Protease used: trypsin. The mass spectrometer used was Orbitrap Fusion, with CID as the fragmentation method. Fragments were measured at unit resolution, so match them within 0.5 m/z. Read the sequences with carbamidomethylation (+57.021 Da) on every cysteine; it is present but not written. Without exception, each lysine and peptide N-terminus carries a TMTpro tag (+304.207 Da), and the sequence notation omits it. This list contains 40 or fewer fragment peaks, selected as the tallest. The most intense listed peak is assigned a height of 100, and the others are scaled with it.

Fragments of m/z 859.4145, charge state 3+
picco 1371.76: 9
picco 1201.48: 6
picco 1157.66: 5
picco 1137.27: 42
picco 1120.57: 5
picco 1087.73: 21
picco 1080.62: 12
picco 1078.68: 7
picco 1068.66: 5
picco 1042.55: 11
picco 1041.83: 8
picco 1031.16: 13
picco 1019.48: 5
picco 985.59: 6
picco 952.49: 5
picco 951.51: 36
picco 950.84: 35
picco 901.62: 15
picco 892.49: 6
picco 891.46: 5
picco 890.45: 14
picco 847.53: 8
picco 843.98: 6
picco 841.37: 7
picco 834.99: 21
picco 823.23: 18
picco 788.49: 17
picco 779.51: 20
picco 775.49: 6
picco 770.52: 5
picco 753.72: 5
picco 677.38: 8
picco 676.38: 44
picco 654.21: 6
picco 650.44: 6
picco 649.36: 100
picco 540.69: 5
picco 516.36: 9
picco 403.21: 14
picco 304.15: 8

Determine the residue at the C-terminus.
Arginine, symbol R.

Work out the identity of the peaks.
[(304.15, "y2 +ER"), (403.21, "y3 +V"), (516.36, "y4 +I"), (676.38, "y5 +C"), (775.49, "y6 +V"), (890.45, "y7 +D"), (1019.48, "y8 +E"), (1120.57, "y9 +T"), (788.49, "b4"), (1080.62, "b6 +YE"), (779.51, "b10++"), (843.98, "b11++ +E"), (901.62, "b12++ +D"), (950.84, "b13++ +V"), (1031.16, "b14++ +C"), (1087.73, "b15++ +I"), (1137.27, "b16++ +V"), (1201.48, "b17++ +E"), (834.99, "b11-H2O++"), (892.49, "b12-H2O++"), (1078.68, "b15-H2O++"), (951.51, "b5 or y15++"), (677.38, "y5 isotope"), (891.46, "y7 isotope")]

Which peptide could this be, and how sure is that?
LEQIYECTDTEDVCIVER (confidence 99%)

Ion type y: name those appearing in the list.
y2, y3, y4, y5, y6, y7, y8 and y9.

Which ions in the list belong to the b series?
b4, b6, b10, b11, b12, b13, b14, b15, b16 and b17.